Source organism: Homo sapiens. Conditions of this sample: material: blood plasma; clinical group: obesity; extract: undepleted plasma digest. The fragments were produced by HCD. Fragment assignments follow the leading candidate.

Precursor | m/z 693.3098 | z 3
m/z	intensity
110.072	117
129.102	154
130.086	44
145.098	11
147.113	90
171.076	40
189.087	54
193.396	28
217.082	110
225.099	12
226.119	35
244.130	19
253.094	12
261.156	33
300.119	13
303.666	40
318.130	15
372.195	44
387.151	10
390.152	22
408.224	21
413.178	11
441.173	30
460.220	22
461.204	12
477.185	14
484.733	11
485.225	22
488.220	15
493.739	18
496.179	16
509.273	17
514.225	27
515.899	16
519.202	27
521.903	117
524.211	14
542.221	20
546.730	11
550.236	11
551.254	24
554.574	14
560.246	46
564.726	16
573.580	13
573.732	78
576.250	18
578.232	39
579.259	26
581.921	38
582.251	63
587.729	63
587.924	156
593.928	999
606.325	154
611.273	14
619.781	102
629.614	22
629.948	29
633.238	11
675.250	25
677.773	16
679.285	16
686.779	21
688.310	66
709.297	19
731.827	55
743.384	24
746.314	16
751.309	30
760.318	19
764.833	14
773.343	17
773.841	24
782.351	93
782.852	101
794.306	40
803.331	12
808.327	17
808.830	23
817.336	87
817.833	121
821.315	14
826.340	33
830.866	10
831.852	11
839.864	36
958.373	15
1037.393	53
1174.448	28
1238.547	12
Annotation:
147.113,y1
261.156,y2
408.224,y3
509.273,y4
606.325,y5
303.666,y5^2
743.384,y6
372.195,y6^2
493.739,y8^2
551.254,y9^2
1238.547,y10
619.781,y10^2
688.310,y11^2
731.827,y12^2
782.351,y13^2
839.864,y14^2
560.246,y14^3
593.928,y15^3
171.076,b1
129.102,y1-H2O
130.086,y1-NH3
244.130,y2-NH3
484.733,y8-H2O^2
485.225,y8-NH3^2
611.273,y10-NH3^2
773.343,y13-H2O^2
773.841,y13-NH3^2
830.866,y14-H2O^2
300.119,internal TDT-H2O
318.130,internal TDT
390.152,internal HHD
441.173,internal DTSH
460.220,internal PTFN
477.185,internal SHHD
496.179,internal HDQD
110.072,imm. H
782.852,y13^2 M+1
Possible identities: {"(+42.01)-QKTDTSHHDQDHPTFNK": 0.90}
Mods: acetylation on the N-terminus
Formula: C87H128N28O32
Monoisotopic mass: 2076.9249 Da
Precursor error: -8.4 ppm
Share of listed intensity explained: 59%
Bond coverage: 15 of 16
From protein: Alpha-1-antitrypsin (SERPINA1, P01009)
Location: 33-49
Protein's organism: Homo sapiens
Neutral mass: 2076.908 Da
Order taken from the database: Q10-D11